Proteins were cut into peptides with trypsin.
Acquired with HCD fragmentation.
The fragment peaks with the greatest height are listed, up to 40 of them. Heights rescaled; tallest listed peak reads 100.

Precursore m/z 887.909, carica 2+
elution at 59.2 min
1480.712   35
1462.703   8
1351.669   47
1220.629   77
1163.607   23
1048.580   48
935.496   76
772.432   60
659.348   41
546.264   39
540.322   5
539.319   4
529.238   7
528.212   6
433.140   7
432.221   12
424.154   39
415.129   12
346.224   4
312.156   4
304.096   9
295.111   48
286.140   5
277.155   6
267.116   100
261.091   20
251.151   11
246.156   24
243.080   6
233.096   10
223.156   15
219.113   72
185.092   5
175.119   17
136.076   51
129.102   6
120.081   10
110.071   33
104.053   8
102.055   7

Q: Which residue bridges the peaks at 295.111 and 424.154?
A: The gap is 129.043, which matches glutamate (E), residue mass 129.043.

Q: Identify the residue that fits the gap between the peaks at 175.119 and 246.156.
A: A difference of 71.037 is observed; it matches alanine (A), residue mass 71.037.

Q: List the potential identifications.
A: YMEMGDLYLINGEAR
Confidence: secure, 99%

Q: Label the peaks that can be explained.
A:
| m/z | ion |
|---|---|
| 175.119 | y1 |
| 246.156 | y2 |
| 432.221 | y4 |
| 546.264 | y5 |
| 659.348 | y6 |
| 772.432 | y7 |
| 935.496 | y8 |
| 1048.580 | y9 |
| 1163.607 | y10 |
| 1220.629 | y11 |
| 1351.669 | y12 |
| 1480.712 | y13 |
| 295.111 | b2 |
| 424.154 | b3 |
| 529.238 | y5-NH3 |
| 1462.703 | y13-H2O |
| 267.116 | a2 |
| 233.096 | internal-ME-CO |
| 243.080 | internal-ME-H2O |
| 261.091 | internal-ME |
| 277.155 | internal-LY |
| 286.140 | internal-GDL |
| 304.096 | internal-MGD |
| 433.140 | internal-EMGD |
| 102.055 | immonium E |
| 104.053 | immonium M |
| 136.076 | immonium Y |